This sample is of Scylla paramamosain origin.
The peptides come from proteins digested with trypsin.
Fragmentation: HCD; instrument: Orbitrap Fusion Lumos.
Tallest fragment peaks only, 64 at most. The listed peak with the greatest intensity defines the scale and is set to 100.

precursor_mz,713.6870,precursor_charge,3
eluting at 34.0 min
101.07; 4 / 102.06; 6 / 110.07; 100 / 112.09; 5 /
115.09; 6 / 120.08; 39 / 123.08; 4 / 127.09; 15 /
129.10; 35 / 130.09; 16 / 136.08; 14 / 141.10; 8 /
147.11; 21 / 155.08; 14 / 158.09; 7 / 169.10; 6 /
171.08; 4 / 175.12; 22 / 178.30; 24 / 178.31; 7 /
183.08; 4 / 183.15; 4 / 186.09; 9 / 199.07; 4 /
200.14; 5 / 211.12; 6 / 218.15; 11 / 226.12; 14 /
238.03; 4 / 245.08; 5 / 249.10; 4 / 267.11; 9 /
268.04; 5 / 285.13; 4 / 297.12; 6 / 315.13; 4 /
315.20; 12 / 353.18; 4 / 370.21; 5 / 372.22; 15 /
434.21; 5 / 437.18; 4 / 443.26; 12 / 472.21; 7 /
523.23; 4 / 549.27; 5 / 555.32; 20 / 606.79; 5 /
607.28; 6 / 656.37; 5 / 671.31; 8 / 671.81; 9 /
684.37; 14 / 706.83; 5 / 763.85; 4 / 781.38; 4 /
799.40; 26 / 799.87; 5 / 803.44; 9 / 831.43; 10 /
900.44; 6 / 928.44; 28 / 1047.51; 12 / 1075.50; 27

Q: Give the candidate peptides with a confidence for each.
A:
1) EDARVIDEFHEANAVAGPAK: 0.99

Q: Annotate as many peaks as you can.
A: a1 at 102.06 | imm(H) at 110.07 | imm(R-NH3) at 112.09 | imm(F) at 120.08 | int. GP-CO at 127.09 | y1-H2O at 129.10 | y1-NH3 at 130.09 | int. PA-CO at 141.10 | y1 at 147.11 | int. GP at 155.08 | int. AN-CO at 158.09 | int. PA at 169.10 | int. AN at 186.09 | y2-H2O at 200.14 | y2 at 218.15 | int. AGP at 226.12 | b2 at 245.08 | int. HE-H2O at 249.10 | int. HE at 267.11 | int. FH at 285.13 | int. EAN-H2O at 297.12 | int. EAN at 315.13 | y3 at 315.20 | y4 at 372.22 | y5 at 443.26 | b4 at 472.21 | b10^2+ at 606.79 | b10^2+ isotope at 607.28 | a6 at 656.37 | b11^2+ at 671.31 | b11^2+ isotope at 671.81 | b6 at 684.37 | b12^2+ at 706.83 | b13^2+ at 763.85 | b7-H2O at 781.38 | b7 at 799.40 | a8 at 900.44 | b8 at 928.44 | a9 at 1047.51 | b9 at 1075.50

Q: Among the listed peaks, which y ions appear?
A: y1, y2, y3, y4 and y5.

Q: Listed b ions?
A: b2, b4, b6, b7, b8, b9, b10, b11, b12 and b13.

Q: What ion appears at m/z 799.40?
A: The ion b7 accounts for m/z 799.40: the first 7 residues (EDARVID), charge 1+.